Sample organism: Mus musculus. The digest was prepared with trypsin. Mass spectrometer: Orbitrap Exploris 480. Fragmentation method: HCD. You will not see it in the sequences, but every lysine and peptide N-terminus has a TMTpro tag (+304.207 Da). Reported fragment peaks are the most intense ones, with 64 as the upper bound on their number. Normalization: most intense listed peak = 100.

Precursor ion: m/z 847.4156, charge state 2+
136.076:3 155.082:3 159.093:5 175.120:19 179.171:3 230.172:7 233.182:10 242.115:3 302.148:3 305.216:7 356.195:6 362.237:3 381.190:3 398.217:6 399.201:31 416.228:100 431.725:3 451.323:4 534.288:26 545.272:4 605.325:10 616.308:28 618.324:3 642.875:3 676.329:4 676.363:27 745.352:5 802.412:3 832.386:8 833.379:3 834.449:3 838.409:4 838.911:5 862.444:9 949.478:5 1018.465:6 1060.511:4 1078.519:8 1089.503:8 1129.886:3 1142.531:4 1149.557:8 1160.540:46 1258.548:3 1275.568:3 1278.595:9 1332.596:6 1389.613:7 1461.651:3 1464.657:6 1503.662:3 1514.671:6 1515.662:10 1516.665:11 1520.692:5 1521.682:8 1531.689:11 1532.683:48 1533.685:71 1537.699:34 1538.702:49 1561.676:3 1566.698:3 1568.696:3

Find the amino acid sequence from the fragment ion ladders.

The precursor appears at m/z 847.4156 with charge 2+; its neutral mass is 1692.817 Da.

y-ion ladder, read starting at the C-terminus, from H2O plus a proton (19.018):
y1 175.120: +156.102 = R
y(n) 416.228: +241.108 = an unassigned stretch
y(n) 545.272: +129.044 = E
y(n) 616.308: +71.036 = A
y(n) 745.352: +129.044 = E
y(n) 832.386: +87.034 = S
y(n) 1018.465: +186.079 = W
y(n) 1089.503: +71.038 = A
y(n) 1160.540: +71.037 = A
y(n) 1275.568: +115.028 = D
y(n) 1332.596: +57.028 = G
Gap between the last y ion and the whole peptide (MH+): 361.23 = G with the terminal +304.21

b fragments, read from the N-terminus, starting with one proton (1.007):
b1 362.237: +361.230 = G with the terminal +304.21
b3 534.288: +172.051 = a gap (could be D + G, in either order)
b4 605.325: +71.037 = A
b5 676.363: +71.038 = A
b6 862.444: +186.081 = W
b7 949.478: +87.034 = S
b8 1078.519: +129.041 = E
b9 1149.557: +71.038 = A
b10 1278.595: +129.038 = E

Together the steps give GGDAAWSEAE<gap 241.108>R, with each open stretch written as its mass.

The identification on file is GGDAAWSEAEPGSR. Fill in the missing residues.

241.108 = PGS (calculated 241.106)
The whole peptide comes to 1692.803 Da, against 1692.817 measured.

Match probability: 99%
Peak assignments: 155.082 internal PG, 159.093 immonium W, 175.120 y1, 242.115 internal PGS, 302.148 y3-NH3, 305.216 cleaved tag, 362.237 b1, 398.217 y4-H2O, 399.201 y4-NH3, 416.228 y4, 534.288 b3, 545.272 y5, 605.325 b4, 616.308 y6, 676.363 b5, 745.352 y7, 832.386 y8, 834.449 a6, 838.409 parent-H2O 2+, 838.911 parent-H2O 2+ isotope, 862.444 b6, 949.478 b7, 1018.465 y9, 1060.511 b8-H2O, 1078.519 b8, 1089.503 y10, 1142.531 y11-H2O, 1149.557 b9, 1160.540 y11, 1258.548 y12-NH3, 1275.568 y12, 1278.595 b10, 1332.596 y13